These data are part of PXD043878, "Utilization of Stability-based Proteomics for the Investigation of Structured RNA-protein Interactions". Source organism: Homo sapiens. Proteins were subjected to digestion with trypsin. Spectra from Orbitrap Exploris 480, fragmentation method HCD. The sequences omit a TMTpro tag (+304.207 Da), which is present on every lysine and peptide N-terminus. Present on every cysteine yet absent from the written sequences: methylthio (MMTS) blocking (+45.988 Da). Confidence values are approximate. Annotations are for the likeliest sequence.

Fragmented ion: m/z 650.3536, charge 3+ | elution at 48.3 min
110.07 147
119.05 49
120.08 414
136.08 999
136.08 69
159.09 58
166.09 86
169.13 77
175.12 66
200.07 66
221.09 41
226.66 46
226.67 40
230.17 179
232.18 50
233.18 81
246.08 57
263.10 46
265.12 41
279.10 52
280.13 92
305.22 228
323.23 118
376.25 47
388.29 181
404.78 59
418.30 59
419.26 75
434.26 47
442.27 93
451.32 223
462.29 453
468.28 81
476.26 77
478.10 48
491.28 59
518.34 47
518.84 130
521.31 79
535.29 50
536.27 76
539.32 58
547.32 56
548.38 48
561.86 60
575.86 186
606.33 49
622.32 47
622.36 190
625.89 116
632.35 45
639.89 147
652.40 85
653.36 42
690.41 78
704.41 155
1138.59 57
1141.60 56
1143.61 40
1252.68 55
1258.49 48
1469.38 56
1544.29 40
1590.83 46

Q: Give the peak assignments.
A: 120.08 [imm. F]; 136.08 [imm. Y]; 166.09 [y1]; 263.10 [y2-NH3]; 280.13 [y2]; 305.22 [whole tag]; 376.25 [b1]; 404.78 [b2++]; 462.29 [b3++]; 518.84 [b4++]; 575.86 [b5++]; 639.89 [b6++]; 704.41 [b7++]

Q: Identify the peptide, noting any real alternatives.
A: AKDINQEVYNF
Confidence: 0.99

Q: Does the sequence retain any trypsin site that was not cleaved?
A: The count is 1, after K2.

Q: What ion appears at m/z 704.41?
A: m/z 704.41 = b7++; the first 7 residues (AKDINQE), charge 2+.